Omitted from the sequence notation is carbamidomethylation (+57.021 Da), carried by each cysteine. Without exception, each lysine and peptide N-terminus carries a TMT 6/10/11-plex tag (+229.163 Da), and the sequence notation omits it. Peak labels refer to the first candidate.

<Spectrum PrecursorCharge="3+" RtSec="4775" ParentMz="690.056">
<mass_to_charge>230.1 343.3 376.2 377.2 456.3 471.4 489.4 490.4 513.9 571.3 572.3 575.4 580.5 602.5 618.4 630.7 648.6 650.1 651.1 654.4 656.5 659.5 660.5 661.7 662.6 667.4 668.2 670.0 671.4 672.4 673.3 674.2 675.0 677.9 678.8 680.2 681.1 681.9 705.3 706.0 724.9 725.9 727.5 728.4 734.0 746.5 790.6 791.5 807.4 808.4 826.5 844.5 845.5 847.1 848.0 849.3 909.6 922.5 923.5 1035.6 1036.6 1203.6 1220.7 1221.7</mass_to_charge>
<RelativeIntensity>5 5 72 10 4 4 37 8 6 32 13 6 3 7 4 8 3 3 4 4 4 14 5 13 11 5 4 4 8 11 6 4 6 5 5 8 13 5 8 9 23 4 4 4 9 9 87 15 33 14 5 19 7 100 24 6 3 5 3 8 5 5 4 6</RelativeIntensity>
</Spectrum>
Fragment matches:
- y1, 376.2
- y2, 489.4
- y3, 602.5
- y4, 659.5
- y5, 746.5
- y6, 909.6
- b6, 844.5
- b10++, 661.7
- b12++, 734.0
- b13++, 790.6
- b14++, 847.1
- y2-H2O, 471.4
- b6-H2O, 826.5
- b8-H2O++, 513.9
- b9-H2O++, 571.3
- b12-H2O++, 724.9
- y1 isotope, 377.2
- y2 isotope, 490.4
- y4 isotope, 660.5
- b6 isotope, 845.5
Best candidate: SEPTTVSLDYSGLLK
Assignment confidence: 99%
Calculated monoisotopic mass: 2067.1505 Da; Cleavages seen: 7 of 14; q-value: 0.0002; Observed mass: 2067.146 Da

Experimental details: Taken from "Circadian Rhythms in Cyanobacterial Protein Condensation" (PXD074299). Taxonomy: Synechococcus elongatus PCC 7942 = FACHB-805. Sample details: strain: PCC 7942; time: dawn; extract: soluble supernatant fraction. The proteins underwent trypsin digestion. Acquisition details: instrument Orbitrap Fusion Lumos, fragmentation CID. Low-resolution MS/MS; allow 0.5 m/z on fragment masses.